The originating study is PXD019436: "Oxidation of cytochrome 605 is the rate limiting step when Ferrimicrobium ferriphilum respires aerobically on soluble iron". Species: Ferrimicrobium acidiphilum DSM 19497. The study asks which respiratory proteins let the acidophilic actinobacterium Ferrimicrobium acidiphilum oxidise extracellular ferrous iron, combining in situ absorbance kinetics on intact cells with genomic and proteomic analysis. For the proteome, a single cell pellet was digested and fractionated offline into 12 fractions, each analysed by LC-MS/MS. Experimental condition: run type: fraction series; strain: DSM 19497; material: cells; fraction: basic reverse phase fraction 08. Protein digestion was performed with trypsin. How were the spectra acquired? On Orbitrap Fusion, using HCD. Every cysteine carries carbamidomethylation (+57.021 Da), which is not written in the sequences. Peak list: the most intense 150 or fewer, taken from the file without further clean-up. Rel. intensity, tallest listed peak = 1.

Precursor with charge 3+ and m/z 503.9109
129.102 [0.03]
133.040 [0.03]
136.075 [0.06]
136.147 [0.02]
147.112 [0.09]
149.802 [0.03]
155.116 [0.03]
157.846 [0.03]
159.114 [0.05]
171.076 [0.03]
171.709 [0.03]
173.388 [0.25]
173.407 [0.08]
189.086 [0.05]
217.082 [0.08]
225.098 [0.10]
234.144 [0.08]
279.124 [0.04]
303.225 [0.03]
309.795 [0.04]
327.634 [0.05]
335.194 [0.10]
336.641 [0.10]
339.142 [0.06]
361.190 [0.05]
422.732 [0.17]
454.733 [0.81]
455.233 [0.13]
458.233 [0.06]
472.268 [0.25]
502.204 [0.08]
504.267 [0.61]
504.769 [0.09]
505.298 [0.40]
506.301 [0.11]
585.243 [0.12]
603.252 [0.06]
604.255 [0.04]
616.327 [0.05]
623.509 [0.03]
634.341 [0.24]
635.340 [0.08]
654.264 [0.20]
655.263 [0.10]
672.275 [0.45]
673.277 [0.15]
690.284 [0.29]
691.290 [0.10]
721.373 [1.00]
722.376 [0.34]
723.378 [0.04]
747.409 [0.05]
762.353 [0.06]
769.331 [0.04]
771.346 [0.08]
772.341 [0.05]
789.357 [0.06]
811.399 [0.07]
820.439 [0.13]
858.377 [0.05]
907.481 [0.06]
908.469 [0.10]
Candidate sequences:
  SHNYTSVSEGLTSK (prob. 99%)
PTMs: none
Chemical formula: C63H100N18O25
Monoisotopic mass: 1508.7107 Da
Mass error: +0.1 ppm
Bonds covered: 10 of 13
Precursor neutral mass: 1508.711 Da
Specificity: one end was not made by the enzyme
Assigned peaks: 129.102 -> y1-H2O, 136.075 -> imm. Y, 147.112 -> y1, 171.076 -> int TS-H2O, 189.086 -> int TS, 217.082 -> int SE, 225.098 -> b2, 234.144 -> y2, 335.194 -> y3, 336.641 -> b6-H2O^2, 339.142 -> b3, 361.190 -> y7^2, 502.204 -> b4, 585.243 -> b5-H2O, 603.252 -> b5, 604.255 -> b5 M+1, 616.327 -> y6-H2O, 634.341 -> y6, 635.340 -> y6 M+1, 672.275 -> b6-H2O, 673.277 -> b6-H2O M+1, 690.284 -> b6, 691.290 -> b6 M+1, 721.373 -> y7, 722.376 -> y7 M+1, 723.378 -> y7 M+2, 771.346 -> b7-H2O, 789.357 -> b7, 820.439 -> y8, 858.377 -> b8-H2O, 907.481 -> y9